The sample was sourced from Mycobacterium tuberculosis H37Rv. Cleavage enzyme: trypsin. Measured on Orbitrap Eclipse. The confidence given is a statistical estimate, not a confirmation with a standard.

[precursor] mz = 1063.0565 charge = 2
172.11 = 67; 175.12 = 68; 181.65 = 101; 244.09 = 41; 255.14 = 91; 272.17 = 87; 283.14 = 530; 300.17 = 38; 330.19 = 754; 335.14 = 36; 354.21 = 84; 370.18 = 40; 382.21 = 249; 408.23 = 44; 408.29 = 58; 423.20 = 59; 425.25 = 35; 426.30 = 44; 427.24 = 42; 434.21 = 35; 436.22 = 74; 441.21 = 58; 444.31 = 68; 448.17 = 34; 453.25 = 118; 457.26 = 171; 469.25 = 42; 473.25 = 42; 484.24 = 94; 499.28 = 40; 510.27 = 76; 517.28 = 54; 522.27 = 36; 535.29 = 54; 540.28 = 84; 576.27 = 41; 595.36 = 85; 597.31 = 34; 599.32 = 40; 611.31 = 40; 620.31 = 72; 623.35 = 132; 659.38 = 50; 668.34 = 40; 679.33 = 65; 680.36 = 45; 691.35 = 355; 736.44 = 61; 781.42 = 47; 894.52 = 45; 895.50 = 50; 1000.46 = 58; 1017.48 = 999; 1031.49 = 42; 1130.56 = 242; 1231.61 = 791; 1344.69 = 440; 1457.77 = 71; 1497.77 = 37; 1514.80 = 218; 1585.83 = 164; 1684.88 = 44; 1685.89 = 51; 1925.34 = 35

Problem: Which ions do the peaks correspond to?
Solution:
175.12  y1+
272.17  y2+
473.25  y5+
620.31  y6+
691.35  y7+
1017.48  y10+
1130.56  y11+
1231.61  y12+
1344.69  y13+
1457.77  y14+
1514.80  y15+
1585.83  y16+
441.21  b5+
540.28  b6+
611.31  b7+
668.34  b8+
781.42  b9+
255.14  y2-NH3+
1497.77  y15-NH3+
423.20  b5-H2O+
522.27  b6-H2O+
283.14  internal PGQ
382.21  internal PGQV
453.25  internal PGQVA
510.27  internal PGQVAG

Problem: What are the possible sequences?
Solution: ASPGQVAGLITLPNDAFGGSPR, probability 0.99